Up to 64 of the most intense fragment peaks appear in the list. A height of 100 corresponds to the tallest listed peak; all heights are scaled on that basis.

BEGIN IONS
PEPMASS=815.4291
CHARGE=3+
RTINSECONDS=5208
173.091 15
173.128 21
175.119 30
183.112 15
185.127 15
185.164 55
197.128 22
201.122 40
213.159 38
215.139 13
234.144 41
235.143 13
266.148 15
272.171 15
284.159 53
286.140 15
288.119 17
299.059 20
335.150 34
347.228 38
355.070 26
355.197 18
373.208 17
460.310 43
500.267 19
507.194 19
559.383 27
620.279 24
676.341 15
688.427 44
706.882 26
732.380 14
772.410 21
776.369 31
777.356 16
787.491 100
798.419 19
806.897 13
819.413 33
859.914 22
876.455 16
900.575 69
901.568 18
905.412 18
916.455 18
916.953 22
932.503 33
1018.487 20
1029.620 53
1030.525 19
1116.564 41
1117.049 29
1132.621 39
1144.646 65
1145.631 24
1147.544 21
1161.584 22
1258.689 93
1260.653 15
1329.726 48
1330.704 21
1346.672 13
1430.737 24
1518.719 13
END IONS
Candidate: LVTADIITVENKELEGVLGDC[+57.0215]R [very high]
Calculated mass: 2443.2628 Da
Precursor error: +1.1 ppm
Matched intensity: 26%
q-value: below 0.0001
Neutral mass: 2443.265 Da
Assignments:
  175.12 y1
  335.15 y2
  507.19 y4
  620.28 y5
  776.37 y7
  905.41 y8
  1018.49 y9
  1147.54 y10
  1518.72 y13
  859.91 y15²⁺
  916.46 y16²⁺
  1030.53 y18²⁺
  1116.56 y20²⁺
  213.16 b2
  500.27 b5
  185.16 a2
  286.14 internal EGV
  288.12 internal TAD
  916.95 y16²⁺ isotope
Probable second peptide in the scan: LSTANDEIVEVLLSK/2 at m/z 815.95, with b2 201.12, y2 234.14, y3 347.23, b4 373.21, y4 460.31, y5 559.38, y6 688.43, y7 787.49, y8 900.58, y9 1029.62, y10 1144.65, y11 1258.69, y12 1329.73

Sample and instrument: organism=Mus musculus. Conditions of this sample: strain: C57BL/6; material: jejunum enterocytes. Protein cleavage by trypsin. The fragmentation method was HCD.